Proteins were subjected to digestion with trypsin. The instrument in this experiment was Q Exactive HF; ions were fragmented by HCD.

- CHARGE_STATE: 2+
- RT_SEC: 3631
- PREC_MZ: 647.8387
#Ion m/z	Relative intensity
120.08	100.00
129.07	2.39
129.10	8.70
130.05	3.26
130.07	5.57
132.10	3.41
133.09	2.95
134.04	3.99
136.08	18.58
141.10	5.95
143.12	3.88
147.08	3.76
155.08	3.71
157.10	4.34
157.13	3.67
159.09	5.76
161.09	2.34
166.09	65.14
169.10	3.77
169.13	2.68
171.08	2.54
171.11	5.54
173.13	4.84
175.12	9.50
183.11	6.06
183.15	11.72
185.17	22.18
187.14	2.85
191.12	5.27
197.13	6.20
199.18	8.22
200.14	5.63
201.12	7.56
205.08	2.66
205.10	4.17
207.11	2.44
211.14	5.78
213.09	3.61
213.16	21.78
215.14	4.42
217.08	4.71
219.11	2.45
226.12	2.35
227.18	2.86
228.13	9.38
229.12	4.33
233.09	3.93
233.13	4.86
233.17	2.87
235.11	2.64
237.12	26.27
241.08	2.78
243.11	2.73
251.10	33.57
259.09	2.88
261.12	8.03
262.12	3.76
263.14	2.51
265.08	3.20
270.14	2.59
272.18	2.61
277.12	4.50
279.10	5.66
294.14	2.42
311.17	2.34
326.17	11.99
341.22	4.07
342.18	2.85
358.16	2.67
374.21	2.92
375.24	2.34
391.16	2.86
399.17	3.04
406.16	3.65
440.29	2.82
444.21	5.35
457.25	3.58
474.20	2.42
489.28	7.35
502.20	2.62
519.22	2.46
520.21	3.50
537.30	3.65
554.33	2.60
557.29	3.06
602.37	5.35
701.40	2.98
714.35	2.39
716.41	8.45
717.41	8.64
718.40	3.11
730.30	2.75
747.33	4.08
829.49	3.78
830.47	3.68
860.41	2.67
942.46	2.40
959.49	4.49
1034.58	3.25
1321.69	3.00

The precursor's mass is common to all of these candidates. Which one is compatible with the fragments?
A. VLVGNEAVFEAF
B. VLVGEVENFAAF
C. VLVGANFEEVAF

Answer: C, VLVGANFEEVAF. How many b and y ions does each candidate match? 3 for A, 3 for B and 7 for C.

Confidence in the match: high, 99%
Fragment matches: 120.08 (imm F); 166.09 (y1+); 185.17 (a2+); 213.16 (b2+); 219.11 (y2-H2O+); 228.13 (VGA internal); 237.12 (y2+); 243.11 (GAN internal); 341.22 (LVGA internal); 342.18 (VGAN internal); 358.16 (EEV internal); 391.16 (NFE internal); 406.16 (FEE internal); 440.29 (b5+); 520.21 (NFEE internal); 537.30 (b6-NH3+); 554.33 (b6+); 701.40 (b7+); 942.46 (b9-NH3+); 959.49 (b9+)